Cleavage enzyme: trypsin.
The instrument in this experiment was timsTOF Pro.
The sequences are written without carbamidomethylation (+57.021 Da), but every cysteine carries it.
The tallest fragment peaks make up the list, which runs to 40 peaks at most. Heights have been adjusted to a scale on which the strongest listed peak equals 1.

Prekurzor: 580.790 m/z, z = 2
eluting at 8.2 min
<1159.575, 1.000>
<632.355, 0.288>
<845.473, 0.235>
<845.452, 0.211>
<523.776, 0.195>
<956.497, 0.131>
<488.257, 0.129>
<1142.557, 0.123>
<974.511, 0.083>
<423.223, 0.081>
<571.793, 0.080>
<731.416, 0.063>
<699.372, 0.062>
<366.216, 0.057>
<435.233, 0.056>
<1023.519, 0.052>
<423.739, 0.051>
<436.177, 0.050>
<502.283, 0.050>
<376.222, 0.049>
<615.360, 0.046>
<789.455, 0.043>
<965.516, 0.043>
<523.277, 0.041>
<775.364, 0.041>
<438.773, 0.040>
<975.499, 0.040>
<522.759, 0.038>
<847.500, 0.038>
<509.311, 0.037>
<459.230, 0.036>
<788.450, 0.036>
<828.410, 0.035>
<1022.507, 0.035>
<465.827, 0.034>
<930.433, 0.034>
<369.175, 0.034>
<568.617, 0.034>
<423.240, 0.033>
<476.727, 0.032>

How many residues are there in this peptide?
The peptide is 11 residues long.

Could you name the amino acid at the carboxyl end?
K = lysine.

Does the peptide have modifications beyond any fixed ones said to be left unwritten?
No, none.

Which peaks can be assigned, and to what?
y5 632.355
y6 +V 731.416
y6^2 366.216
y7 +G 788.450
y8 +G 845.473
y8^2 423.240
y9 +E 974.511
y10^2 +A 523.277
y9-18 956.497
parent-18^2 571.793

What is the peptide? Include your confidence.
DAEGGVEKLDK [0.99]

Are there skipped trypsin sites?
Missed cleavage count: 1; located after K8.